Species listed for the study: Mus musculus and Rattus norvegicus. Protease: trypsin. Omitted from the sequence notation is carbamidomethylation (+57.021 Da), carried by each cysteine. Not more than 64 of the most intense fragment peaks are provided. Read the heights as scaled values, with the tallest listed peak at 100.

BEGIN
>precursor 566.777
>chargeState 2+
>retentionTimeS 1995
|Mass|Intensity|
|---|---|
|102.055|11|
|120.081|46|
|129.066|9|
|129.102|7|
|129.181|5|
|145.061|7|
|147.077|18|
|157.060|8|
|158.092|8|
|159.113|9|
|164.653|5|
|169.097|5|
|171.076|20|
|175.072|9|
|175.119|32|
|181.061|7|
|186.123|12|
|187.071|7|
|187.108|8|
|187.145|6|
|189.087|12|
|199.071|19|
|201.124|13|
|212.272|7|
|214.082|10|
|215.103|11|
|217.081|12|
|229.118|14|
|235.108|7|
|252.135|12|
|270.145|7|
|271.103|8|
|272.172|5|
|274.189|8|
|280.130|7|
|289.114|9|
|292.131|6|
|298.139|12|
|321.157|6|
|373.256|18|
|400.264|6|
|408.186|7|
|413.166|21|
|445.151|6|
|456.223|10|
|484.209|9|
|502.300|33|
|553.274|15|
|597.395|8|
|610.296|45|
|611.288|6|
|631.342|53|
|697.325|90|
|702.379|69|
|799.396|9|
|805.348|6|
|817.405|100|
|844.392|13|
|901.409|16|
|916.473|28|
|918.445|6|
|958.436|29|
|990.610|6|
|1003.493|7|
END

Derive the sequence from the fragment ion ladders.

Precursor at m/z 566.777 and 2+, hence neutral mass 1131.539 Da.

y ladder, read from the C-terminal end, beginning with water plus a proton (19.018):
y1 175.119: +156.101 = R
y2 274.189: +99.070 = V
y3 373.256: +99.067 = V
y4 502.300: +129.044 = E
y5 631.342: +129.042 = E
y6 702.379: +71.037 = A
y7 817.405: +115.026 = D
y8 916.473: +99.068 = V
MH+ minus the last y ion: 216.07 = possibly D + T, or E + S (order not shown)

The b series is read from the N-terminus and starts from a proton (1.007):
b2 217.081: +216.074 = possibly D + T, or E + S (order not shown)
b ion 958.436: +741.355 = a gap (residues unknown)
What remains between the final b ion and the whole peptide (MH+, less water)? 156.10 = R

Result: (216.074 Da)VDAEEVVR, incomplete where a mass is shown.

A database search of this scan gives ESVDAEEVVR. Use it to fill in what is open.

Gap 216.074 -> ES (216.075)
Its calculated mass is 1131.541 Da, and the precursor gives 1131.539.

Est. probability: 0.99
What each peak is: 102.055 is a1; 158.092 is y1-NH3; 159.113 is int SV-CO; 169.097 is int SV-H2O; 175.119 is y1; 187.071 is int DA; 187.108 is int SV; 189.087 is a2; 199.071 is b2-H2O; 201.124 is int EV-CO; 215.103 is int VD; 217.081 is b2; 229.118 is int EV; 274.189 is y2; 298.139 is b3-H2O; 373.256 is y3; 413.166 is b4-H2O; 484.209 is b5-H2O; 502.300 is y4; 631.342 is y5; 702.379 is y6; 799.396 is y7-H2O; 817.405 is y7; 916.473 is y8; 958.436 is b9